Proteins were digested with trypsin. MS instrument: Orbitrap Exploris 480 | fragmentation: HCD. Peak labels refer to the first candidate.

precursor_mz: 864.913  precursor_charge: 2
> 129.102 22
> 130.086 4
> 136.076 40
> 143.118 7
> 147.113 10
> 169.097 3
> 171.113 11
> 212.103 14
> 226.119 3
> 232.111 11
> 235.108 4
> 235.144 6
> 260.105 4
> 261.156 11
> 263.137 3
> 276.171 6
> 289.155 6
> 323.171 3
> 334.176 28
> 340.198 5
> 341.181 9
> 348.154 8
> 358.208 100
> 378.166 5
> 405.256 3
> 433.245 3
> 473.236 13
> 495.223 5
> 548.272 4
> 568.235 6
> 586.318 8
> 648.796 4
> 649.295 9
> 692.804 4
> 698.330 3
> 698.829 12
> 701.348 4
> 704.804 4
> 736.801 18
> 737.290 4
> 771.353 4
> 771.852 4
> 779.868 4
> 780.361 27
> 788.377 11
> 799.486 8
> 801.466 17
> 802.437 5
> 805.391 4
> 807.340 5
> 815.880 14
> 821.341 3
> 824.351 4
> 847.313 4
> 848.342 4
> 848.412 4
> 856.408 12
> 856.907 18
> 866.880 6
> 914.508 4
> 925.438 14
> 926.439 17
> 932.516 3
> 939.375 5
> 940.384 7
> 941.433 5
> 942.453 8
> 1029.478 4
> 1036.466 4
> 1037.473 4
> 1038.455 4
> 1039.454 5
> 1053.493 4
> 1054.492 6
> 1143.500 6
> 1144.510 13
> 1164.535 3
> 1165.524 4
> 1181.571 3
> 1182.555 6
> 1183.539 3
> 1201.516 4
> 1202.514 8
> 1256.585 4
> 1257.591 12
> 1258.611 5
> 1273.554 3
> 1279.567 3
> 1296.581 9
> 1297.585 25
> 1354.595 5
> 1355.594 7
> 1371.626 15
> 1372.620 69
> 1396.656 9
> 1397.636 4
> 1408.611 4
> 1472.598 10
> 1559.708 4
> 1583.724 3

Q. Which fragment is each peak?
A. y1-H2O = 129.102, y1-NH3 = 130.086, Imm-Y = 136.076, a2 = 143.118, y1 = 147.113, b2 = 171.113, y2 = 261.156, b3 = 334.176, y3-H2O = 340.198, y3-NH3 = 341.181, y3 = 358.208, internal-YVD = 378.166, b4 = 433.245, y4 = 473.236, b5 = 548.272, y5 = 586.318, y11^2 = 648.796, y12^2 = 698.330, y6 = 701.348, y7-NH3 = 771.353, y13^2 = 779.868, y7 = 788.377, parent-NH3^2 = 856.408, parent-NH3^2 isotope = 856.907, y8 = 925.438, y9-NH3 = 1036.466, y9-NH3 isotope = 1037.473, y9 = 1053.493, b10 = 1143.500, y10-NH3 = 1164.535, b11 = 1256.585, y11-NH3 = 1279.567, y11 = 1296.581, b12-NH3 = 1354.595, b12-NH3 isotope = 1355.594, b12 = 1371.626

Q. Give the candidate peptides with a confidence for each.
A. VAYVDQQHSDIDPNK
Assignment confidence: 99%
Also possible: none close

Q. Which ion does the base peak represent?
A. What appears at m/z 358.208 is y3, namely the last 3 residues (PNK), charge 1+.

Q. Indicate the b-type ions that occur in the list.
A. b2, b3, b4, b5, b10, b11 and b12.